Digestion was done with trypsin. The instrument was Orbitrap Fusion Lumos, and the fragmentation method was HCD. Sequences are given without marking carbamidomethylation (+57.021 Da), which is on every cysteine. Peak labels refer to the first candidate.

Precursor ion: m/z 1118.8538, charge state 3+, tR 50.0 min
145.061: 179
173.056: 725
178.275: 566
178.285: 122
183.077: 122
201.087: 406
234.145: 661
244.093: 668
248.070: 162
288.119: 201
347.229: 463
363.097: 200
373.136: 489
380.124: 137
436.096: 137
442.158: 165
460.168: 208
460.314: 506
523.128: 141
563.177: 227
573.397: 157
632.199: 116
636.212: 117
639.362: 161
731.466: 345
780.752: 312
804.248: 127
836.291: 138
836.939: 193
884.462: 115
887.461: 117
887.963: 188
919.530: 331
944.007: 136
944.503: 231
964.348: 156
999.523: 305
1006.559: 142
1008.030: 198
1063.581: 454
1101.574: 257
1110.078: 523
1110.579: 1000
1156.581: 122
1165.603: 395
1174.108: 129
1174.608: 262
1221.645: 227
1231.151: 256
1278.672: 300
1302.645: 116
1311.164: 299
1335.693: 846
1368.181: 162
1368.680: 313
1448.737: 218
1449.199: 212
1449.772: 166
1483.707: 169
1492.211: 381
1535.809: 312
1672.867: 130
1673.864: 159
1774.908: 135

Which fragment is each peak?
145.061 is a1, 173.056 is b1, 183.077 is internal AE-H2O, 201.087 is internal AE, 234.145 is y2, 244.093 is b2, 248.070 is internal SC, 288.119 is internal AES, 347.229 is y3, 363.097 is internal SCD, 373.136 is b3, 436.096 is internal CDC, 442.158 is b4-H2O, 460.168 is b4, 460.314 is y4, 523.128 is internal SCDC, 573.397 is y5, 731.466 is y7, 836.939 is y18++, 887.461 is y19++, 887.963 is y19++ 13C, 919.530 is y9, 944.007 is y20++, 944.503 is y20++ 13C, 999.523 is y21-NH3++, 1006.559 is y10, 1008.030 is y21++, 1063.581 is y11, 1101.574 is y23-NH3++, 1110.078 is y23++, 1110.579 is y23++ 13C, 1165.603 is y24-NH3++, 1174.108 is y24++, 1174.608 is y24++ 13C, 1221.645 is y13, 1278.672 is y14, 1335.693 is y15, 1368.181 is y27++, 1368.680 is y27++ 13C, 1535.809 is y17, 1672.867 is y18, 1673.864 is y18 13C

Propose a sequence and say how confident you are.
(carb)-EAESCDCLQGFQLTHSLGGGTGSGMGTLLISK [probable]

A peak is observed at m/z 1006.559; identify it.
m/z 1006.559, ion y10, the last 10 residues (SGMGTLLISK), charge 1+.

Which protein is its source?
Tubulin beta-4A chain (TUBB4A, P04350, Homo sapiens), residues 123 to 154; it is shared, with other genes numbering 4.